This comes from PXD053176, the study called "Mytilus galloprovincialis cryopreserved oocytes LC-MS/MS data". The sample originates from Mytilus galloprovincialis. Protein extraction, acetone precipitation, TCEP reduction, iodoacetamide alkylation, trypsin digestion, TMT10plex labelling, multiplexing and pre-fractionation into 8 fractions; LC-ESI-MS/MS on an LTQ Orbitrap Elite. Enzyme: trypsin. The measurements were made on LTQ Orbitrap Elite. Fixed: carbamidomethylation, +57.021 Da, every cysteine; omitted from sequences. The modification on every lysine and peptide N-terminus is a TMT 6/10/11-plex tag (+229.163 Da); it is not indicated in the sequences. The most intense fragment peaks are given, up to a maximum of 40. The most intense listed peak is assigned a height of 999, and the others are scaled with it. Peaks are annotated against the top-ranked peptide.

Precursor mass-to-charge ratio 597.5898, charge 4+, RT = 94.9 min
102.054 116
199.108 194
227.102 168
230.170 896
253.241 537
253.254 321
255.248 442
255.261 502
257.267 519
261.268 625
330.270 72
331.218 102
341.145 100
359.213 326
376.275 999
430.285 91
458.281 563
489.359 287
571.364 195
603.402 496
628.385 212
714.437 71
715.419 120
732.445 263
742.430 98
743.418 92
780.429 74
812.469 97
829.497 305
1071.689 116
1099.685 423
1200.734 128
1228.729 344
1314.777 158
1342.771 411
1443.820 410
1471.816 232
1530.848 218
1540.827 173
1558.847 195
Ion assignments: 376.275 is y(1) | 230.170 is cleaved tag | 458.281 is b(2) | 603.402 is y(3) | 1099.685 is b(6) | 1342.771 is b(8) | 1443.820 is a(9) | 1228.729 is b(7) | 359.213 is b(1) | 829.497 is y(5) | 489.359 is y(2) | 732.445 is y(4) | 1471.816 is b(9) | 1530.848 is a(10) | 628.385 is b(4) | 571.364 is b(3) | 1558.847 is b(10) | 199.108 is int(PE-CO) | 1540.827 is b(10)-H2O | 227.102 is int(PE) | 1314.777 is a(8) | 1200.734 is a(7) | 715.419 is y(4)-NH3 | 102.054 is immonium E | 1071.689 is a(6) | 331.218 is a(1) | 341.145 is int(PEN) | 742.430 is b(5) | 812.469 is y(5)-NH3 | 430.285 is a(2) | 714.437 is y(4)-H2O
Proposed peptide: EVLGNKENESPENIK (firm)
Modifications: only the fixed ones; Elemental formula: C95[13C]12H178N23[15N]3O34; Calculated mass: 2386.3312 Da; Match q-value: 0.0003; Protein match: Molecular chaperone DnaK (MGAL_10B029984, A0A8B6FW92); Neutral mass: 2386.330 Da